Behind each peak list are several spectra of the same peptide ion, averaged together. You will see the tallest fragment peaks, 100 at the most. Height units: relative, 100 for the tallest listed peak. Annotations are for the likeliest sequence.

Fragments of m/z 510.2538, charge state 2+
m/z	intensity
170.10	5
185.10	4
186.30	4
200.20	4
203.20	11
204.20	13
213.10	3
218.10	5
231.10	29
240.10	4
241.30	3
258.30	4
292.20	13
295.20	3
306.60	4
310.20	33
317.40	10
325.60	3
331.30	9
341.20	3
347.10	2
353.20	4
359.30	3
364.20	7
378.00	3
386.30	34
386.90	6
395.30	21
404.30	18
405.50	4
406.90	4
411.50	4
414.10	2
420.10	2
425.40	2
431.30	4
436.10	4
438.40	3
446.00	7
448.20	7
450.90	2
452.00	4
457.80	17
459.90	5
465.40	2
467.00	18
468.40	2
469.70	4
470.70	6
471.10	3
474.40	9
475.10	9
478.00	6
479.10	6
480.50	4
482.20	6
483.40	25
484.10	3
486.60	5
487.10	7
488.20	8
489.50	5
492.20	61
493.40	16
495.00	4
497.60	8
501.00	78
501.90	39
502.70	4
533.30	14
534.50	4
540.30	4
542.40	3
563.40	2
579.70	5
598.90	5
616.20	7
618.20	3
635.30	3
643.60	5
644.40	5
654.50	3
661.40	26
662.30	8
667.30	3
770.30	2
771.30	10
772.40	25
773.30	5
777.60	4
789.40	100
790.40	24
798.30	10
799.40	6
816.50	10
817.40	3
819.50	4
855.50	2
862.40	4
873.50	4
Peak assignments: 204.20 is y2; 317.40 is y3; 404.30 is y4; 533.30 is y5; 661.40 is y6; 789.40 is y7; 395.30 is y7^2; 231.10 is b2; 816.50 is b7; 873.50 is b8; 772.40 is y7-NH3; 213.10 is b2-H2O; 341.20 is b3-H2O; 855.50 is b8-H2O; 331.30 is a3 or y6^2; 386.30 is y7-H2O^2 or y4-H2O; 501.00 is precursor-H2O^2; 662.30 is y6 isotope; 773.30 is y7-NH3 isotope; 790.40 is y7 isotope; 817.40 is b7 isotope
Top candidate: TEQQESIGK (99%)
Monoisotopic mass: 1018.4931 Da; Taxon: Schizosaccharomyces pombe; Order taken from the database: T1-E2

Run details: Species: Schizosaccharomyces pombe. Fragmented using CID. The fragment scans are low resolution (about ±0.5 m/z).